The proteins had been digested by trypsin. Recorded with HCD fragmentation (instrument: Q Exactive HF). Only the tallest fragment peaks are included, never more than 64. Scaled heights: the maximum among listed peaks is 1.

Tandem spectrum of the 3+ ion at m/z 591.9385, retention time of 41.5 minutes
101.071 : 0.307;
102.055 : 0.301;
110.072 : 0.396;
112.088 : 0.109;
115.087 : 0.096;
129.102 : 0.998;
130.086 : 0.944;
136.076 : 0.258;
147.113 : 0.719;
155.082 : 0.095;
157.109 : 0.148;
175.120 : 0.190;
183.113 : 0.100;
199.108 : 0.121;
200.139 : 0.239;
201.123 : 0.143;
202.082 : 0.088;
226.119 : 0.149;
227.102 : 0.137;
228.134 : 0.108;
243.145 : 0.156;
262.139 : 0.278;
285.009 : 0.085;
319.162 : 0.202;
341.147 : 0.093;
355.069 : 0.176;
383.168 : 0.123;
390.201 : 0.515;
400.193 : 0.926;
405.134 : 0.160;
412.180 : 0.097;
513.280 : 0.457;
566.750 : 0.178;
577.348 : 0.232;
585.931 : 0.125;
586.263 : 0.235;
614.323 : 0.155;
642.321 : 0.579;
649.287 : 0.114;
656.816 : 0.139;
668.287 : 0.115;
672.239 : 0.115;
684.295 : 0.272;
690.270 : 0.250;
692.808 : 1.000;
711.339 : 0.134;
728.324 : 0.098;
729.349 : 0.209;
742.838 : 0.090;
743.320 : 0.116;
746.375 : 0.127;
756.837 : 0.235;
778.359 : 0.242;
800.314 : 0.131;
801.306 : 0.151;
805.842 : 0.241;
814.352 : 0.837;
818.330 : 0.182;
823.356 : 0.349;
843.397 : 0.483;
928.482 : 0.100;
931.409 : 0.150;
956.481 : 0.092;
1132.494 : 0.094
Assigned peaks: 147.113 y1, 262.139 y2, 319.162 y3, 390.201 y4, 690.270 y6, 818.330 y7, 931.409 y8, 1132.494 y10, 566.750 y10²⁺, 400.193 b3, 513.280 b4, 642.321 b5, 729.349 b6, 843.397 b7, 956.481 b8, 692.808 b11²⁺, 728.324 b12²⁺, 756.837 b13²⁺, 814.352 b14²⁺, 129.102 y1-H2O, 130.086 y1-NH3, 800.314 y7-H2O, 801.306 y7-NH3, 383.168 b3-NH3, 711.339 b6-H2O, 684.295 b11-NH3²⁺, 805.842 b14-NH3²⁺, 614.323 a5, 928.482 a8, 585.931 precursor-H2O³⁺, 586.263 precursor-NH3³⁺, 200.139 int. NL-CO, 202.082 int. SN, 228.134 int. NL, 101.071 immonium Q, 102.055 immonium E, 112.088 immonium R-NH3, 136.076 immonium Y
Proposed peptide: RQDIESNLQYDAGDK and a sodium ion in place of a proton (+21.982 Da), position not fixed by the fragments [90%]